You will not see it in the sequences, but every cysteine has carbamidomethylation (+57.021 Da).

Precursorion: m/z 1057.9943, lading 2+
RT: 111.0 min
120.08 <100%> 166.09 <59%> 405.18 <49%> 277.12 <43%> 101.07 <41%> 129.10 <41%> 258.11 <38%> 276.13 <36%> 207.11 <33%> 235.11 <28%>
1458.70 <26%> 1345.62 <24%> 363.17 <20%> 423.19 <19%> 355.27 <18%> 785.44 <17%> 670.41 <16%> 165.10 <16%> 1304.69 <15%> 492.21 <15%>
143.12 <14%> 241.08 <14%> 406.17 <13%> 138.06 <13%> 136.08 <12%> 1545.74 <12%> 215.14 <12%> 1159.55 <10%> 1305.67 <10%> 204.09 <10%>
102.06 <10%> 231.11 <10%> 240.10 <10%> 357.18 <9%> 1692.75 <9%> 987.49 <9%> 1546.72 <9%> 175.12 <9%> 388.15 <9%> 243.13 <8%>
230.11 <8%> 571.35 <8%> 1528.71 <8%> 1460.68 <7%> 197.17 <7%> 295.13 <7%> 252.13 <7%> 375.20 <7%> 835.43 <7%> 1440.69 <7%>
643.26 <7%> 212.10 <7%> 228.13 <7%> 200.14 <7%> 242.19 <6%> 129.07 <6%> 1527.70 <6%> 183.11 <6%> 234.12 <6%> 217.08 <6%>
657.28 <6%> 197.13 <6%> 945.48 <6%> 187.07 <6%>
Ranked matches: {"KLISEVDSDGDGEISFQEF": 0.99}
PTMs: none; Chemical formula: C92H139N21O36; Calculated monoisotopic mass: 2113.9692 Da; Intensity explained: 70%; Bonds covered: 13 of 18; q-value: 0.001; Protein: Calmodulin-like protein 5 (CALML5, Q9NZT1); Position in protein: 51-69; Cleavage: one end was not made by the enzyme
Identified fragments:
* 166.09 = y1
* 295.13 = y2
* 423.19 = y3
* 657.28 = y5
* 242.19 = b2
* 355.27 = b3
* 571.35 = b5
* 670.41 = b6
* 785.44 = b7
* 987.49 = b9
* 1159.55 = b11
* 1345.62 = b13
* 1458.70 = b14
* 1545.74 = b15
* 277.12 = y2-18
* 405.18 = y3-18
* 1440.69 = b14-18
* 1528.71 = b15-17
* 187.07 = internal GE
* 207.11 = internal SF-28
* 215.14 = internal EI-28
* 217.08 = internal SE
* 230.11 = internal QE-28
* 235.11 = internal SF
* 240.10 = internal QE-18
* 243.13 = internal EI
* 258.11 = internal QE
* 276.13 = internal FQ
* 363.17 = internal SFQ
* 492.21 = internal SFQE
* 101.07 = immonium Q
* 102.06 = immonium E
* 120.08 = immonium F

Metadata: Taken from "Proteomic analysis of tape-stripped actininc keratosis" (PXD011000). Sample origin: Homo sapiens. The sample: material: skin stratum corneum (tape strip); clinical group: actinic keratosis lesion. Protease for the digest: trypsin. Fragmentation: HCD; instrument: Q Exactive.